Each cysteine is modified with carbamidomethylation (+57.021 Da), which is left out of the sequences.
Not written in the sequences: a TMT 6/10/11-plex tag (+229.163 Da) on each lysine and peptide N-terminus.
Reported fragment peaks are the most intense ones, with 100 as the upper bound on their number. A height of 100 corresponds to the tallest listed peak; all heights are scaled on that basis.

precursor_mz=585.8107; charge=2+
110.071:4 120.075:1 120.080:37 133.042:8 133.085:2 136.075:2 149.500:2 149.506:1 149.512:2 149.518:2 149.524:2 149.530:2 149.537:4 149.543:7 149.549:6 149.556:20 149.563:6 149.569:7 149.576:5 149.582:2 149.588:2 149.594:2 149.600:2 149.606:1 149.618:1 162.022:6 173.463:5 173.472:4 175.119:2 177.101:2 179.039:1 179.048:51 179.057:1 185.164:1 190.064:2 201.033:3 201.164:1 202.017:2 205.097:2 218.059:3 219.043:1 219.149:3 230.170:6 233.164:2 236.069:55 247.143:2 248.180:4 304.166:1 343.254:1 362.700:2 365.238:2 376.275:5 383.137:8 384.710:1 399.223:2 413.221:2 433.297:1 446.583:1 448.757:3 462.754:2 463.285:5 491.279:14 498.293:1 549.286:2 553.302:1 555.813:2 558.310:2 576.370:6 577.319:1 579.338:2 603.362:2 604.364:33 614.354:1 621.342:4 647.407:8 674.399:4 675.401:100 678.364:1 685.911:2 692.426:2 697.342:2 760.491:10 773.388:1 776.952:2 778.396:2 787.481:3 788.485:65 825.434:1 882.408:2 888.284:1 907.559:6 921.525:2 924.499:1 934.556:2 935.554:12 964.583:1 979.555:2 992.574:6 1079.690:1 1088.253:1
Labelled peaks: 179.048 [y_1 +C]; 236.069 [y_2 +G]; 383.137 [y_3 +F]; 491.279 [b_3 +GGF]; 604.364 [b_4 +L]; 675.401 [b_5 +A]; 788.485 [b_6 +L]; 935.554 [b_7 +F]; 992.574 [b_8 +G]; 218.059 [y_2-H2O]; 463.285 [a_3]; 576.370 [a_4]; 647.407 [a_5]; 760.491 [a_6]; 907.559 [a_7]; 964.583 [a_8]; 177.101 [internal-GF-CO]; 205.097 [internal-GF]; 120.080 [imm F]; 133.042 [imm C(cam)]; 230.170 [intact tag]
Candidate peptides:
#1 GGFLALFGC [confident]
PTMs: only the fixed ones | Molecular formula: C52[13C]4H84N11[15N]O13S | Mass error: -3.2 ppm | Share of listed intensity explained: 69% | Protein's organism: Chaetomium thermophilum | Specificity: one end was not made by the enzyme

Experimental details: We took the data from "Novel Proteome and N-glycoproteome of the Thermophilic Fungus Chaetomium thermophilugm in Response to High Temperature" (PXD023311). The biological source of the sample is Thermochaetoides thermophila. Proteolysis was carried out with trypsin. The instrument was Q Exactive Plus, and the fragmentation method was HCD.